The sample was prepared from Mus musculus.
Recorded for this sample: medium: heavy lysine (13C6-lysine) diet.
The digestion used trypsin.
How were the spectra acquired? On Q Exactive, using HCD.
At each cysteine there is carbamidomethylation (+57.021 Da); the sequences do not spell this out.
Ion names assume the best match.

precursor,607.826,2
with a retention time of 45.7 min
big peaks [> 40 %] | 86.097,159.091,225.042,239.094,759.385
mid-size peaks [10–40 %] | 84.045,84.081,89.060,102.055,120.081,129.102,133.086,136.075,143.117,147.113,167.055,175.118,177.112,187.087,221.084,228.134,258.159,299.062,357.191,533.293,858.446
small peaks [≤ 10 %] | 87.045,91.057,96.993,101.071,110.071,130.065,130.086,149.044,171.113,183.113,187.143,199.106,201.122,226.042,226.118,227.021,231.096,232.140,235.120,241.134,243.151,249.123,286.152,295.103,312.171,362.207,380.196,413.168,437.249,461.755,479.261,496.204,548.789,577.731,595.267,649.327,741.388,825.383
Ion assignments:
ion	m/z
imm(E-18)	84.045
imm(K-17)	84.081
imm(L/I)	86.097
imm(E)	102.055
y(1)-18	129.102
y(1)-17	130.086
a(2)	143.117
y(1)	147.113
imm(W)	159.091
b(2)	171.113
b(3)	357.191
y(7)(2+)	380.196
int(PEGE)	413.168
y(5)	533.293
y(7)	759.385
y(8)	858.446
Putative peptide: GIWVPEGETVK, probable, 95%
Backbone bonds with an ion: 5 of 10
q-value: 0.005